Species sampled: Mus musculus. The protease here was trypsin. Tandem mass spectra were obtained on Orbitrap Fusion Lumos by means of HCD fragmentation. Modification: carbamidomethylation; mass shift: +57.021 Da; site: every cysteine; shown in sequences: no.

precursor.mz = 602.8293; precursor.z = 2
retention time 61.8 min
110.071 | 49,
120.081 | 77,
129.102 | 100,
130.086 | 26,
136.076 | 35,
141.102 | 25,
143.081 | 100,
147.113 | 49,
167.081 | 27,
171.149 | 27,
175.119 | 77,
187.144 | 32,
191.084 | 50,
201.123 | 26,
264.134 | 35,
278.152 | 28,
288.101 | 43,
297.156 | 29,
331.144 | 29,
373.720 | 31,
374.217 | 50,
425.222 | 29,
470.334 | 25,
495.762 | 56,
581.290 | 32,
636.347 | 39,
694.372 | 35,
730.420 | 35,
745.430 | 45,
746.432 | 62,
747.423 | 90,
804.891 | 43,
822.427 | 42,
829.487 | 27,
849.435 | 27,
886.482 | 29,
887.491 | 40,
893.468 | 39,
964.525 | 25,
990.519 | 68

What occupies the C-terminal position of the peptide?
Arginine, written R.

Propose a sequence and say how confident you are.
LTPAQLQFMR
Confidence: 99%
Alternatives: none

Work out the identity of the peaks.
175.119 (y1), 581.290 (y4), 694.372 (y5), 822.427 (y6), 893.468 (y7), 990.519 (y8), 495.762 (y8++), 187.144 (a2), 297.156 (int PAQ), 120.081 (F immonium)

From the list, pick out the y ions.
y1, y4, y5, y6, y7 and y8.

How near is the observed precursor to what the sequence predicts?
Theory gives m/z 602.8290; the error is then +0.5 ppm.

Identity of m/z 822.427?
The identity of the m/z 822.427 peak is y6: the last 6 residues (QLQFMR), charge 1+.

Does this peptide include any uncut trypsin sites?
Missed cleavages: none.